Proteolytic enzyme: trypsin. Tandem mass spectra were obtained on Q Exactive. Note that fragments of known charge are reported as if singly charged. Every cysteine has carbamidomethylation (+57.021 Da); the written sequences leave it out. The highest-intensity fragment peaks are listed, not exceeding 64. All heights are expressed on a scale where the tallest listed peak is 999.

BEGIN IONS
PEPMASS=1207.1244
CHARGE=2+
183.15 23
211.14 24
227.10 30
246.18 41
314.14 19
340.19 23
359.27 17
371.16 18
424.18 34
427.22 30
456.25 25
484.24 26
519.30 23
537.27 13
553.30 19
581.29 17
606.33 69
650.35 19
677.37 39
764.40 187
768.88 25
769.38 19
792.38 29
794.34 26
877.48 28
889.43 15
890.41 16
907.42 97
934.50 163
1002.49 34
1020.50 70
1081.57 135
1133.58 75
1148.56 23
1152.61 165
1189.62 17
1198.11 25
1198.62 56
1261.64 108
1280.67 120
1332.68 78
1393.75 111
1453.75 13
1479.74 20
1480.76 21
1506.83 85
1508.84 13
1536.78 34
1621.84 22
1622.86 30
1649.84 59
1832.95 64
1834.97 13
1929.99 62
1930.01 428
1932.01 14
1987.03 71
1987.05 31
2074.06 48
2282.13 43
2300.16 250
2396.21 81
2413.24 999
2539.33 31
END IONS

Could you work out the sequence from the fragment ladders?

The precursor appears at m/z 1207.1244 with charge 2+; its neutral mass is 2412.234 Da.

From a start of water plus a proton (19.018), the y ions read from the C-terminal end:
y2 246.18: +227.16 = a gap that fits K + V (order open)
y3 359.27: +113.09 = L/I
y4 519.30: +160.03 = C(+57.02)
y5 606.33: +87.03 = S
y6 677.37: +71.04 = A
y7 764.40: +87.03 = S
y8 877.48: +113.08 = L/I
y9 934.50: +57.02 = G
y10 1081.57: +147.07 = F
y11 1152.61: +71.04 = A
y12 1280.67: +128.06 = Q
y13 1393.75: +113.08 = L/I
y14 1506.83: +113.08 = L/I
y15 1621.84: +115.01 = D
y17 1832.95: +211.11 = a gap that fits N + P (order open)
y18 1930.01: +97.06 = P
y19 1987.03: +57.02 = G
y20 2074.06: +87.03 = S
y22 2300.16: +226.10 = a gap that fits E + P (order open)
Subtracting the last y ion from MH+: 113.08 = L/I

b series from the N-terminal end, starting value H+ (1.007):
b2 211.14: +210.13 = a gap that fits L/I + P (order open)
b3 340.19: +129.05 = E
b4 427.22: +87.03 = S
b5 484.24: +57.02 = G
b6 581.29: +97.05 = P
b8 792.38: +211.09 = a gap that fits N + P (order open)
b9 907.42: +115.04 = D
b10 1020.50: +113.08 = L/I
b11 1133.58: +113.08 = L/I
b12 1261.64: +128.06 = Q
b13 1332.68: +71.04 = A
b14 1479.74: +147.06 = F
b15 1536.78: +57.04 = G

The complement of y 2300.16 lies 97.05 from b 211.14: P

So far the sequence reads LPESGP{211.09}DLLQAFGLSASCL{227.16}, with masses in place of the unread parts. Any L could be I.

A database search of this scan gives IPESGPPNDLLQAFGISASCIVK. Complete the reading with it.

PN accounts for the 211.09 gap (calc. 211.096).
VK accounts for the 227.16 gap (calc. 227.163).
The whole peptide comes to 2412.236 Da, against 2412.234 measured.

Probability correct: 0.99
Fragment assignments:
2413.24  p
1930.01  y18
2300.16  y22
764.40  y7
1152.61  y11
934.50  y9
1081.57  y10
1280.67  y12
1393.75  y13
1261.64  b12
907.42  b9
1506.83  y14
1332.68  b13
1133.58  b11
1987.03  y19
1020.50  b10
606.33  y5
1832.95  y17
1649.84  b16
1198.62  p-NH3^2+
2074.06  y20
2282.13  y22-H2O
246.18  y2
677.37  y6
424.18  PPND internal
1536.78  b15
1002.49  b10-H2O
1622.86  y15 iso1
427.22  b4
227.10  PE internal
792.38  b8
877.48  y8
484.24  b5
456.25  a5
1198.11  p-H2O^2+
211.14  b2
183.15  a2
519.30  y4
340.19  b3
1621.84  y15
1479.74  b14
314.14  PES internal
650.35  PPNDLL internal
553.30  a6
371.16  PESG internal
359.27  y3
581.29  b6
537.27  PPNDL internal